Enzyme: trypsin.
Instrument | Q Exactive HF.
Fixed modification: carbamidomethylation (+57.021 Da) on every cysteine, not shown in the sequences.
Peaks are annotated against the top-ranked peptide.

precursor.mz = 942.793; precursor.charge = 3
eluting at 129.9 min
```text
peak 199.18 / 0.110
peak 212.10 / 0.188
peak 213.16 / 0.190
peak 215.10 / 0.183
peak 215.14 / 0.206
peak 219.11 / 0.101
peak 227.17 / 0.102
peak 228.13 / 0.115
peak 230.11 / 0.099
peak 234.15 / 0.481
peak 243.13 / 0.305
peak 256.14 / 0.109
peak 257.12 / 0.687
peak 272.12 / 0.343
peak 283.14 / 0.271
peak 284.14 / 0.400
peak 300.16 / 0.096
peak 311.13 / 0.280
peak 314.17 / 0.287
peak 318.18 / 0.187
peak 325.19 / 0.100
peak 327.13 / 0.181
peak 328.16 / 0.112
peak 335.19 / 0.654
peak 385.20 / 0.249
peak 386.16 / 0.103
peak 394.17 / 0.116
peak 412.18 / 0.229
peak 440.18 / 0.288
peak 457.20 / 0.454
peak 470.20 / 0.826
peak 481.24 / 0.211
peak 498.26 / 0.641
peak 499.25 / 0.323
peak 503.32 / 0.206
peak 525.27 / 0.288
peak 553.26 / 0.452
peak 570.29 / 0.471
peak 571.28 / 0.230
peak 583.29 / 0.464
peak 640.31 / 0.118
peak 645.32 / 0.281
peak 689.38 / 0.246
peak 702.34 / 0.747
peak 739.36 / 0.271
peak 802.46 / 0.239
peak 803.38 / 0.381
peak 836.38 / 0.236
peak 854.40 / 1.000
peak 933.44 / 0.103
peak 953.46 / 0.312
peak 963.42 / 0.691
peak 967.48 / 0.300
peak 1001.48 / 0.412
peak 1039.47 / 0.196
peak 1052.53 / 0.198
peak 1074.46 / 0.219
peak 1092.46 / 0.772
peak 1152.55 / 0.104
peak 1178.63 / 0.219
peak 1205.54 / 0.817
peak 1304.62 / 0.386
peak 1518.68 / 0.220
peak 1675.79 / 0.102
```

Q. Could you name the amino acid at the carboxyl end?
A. Lysine [K].

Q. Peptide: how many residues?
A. A total of 26 residues.

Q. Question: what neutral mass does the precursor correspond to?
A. 2825.357 Da, i.e. (m/z − 1.00728) × 3.

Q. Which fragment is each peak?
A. 234.15 = y2; 335.19 = y3; 498.26 = y4; 645.32 = y5; 702.34 = y6; 803.38 = y7; 963.42 = y8; 1092.46 = y9; 1205.54 = y10; 1304.62 = y11; 257.12 = b3; 328.16 = b4; 457.20 = b5; 570.29 = b6; 1039.47 = b10; 1152.55 = b11; 481.24 = y4-NH3; 1074.46 = y9-H2O; 311.13 = b4-NH3; 440.18 = b5-NH3; 553.26 = b6-NH3; 836.38 = b8-NH3; 213.16 = internal-VL; 215.10 = internal-VD; 215.14 = internal-EL-CO; 243.13 = internal-EL; 256.14 = internal-PW-CO; 272.12 = internal-AAE; 284.14 = internal-PW; 314.17 = internal-AEL; 385.20 = internal-AAEL; 386.16 = internal-NAAE; 412.18 = internal-FYT; 470.20 = internal-PWGE; 583.29 = internal-PWGEI; 640.31 = internal-PWGEIG

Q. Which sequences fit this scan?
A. ANAAELPWGEIGVDVVLECTGFYTSK - secure

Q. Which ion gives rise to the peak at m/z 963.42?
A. m/z 963.42 corresponds to y8, i.e. the last 8 residues (CTGFYTSK), charge 1+.

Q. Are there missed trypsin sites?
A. It has none.

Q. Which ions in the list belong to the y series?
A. y2, y3, y4, y5, y6, y7, y8, y9, y10 and y11.

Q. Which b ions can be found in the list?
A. b3, b4, b5, b6, b10 and b11.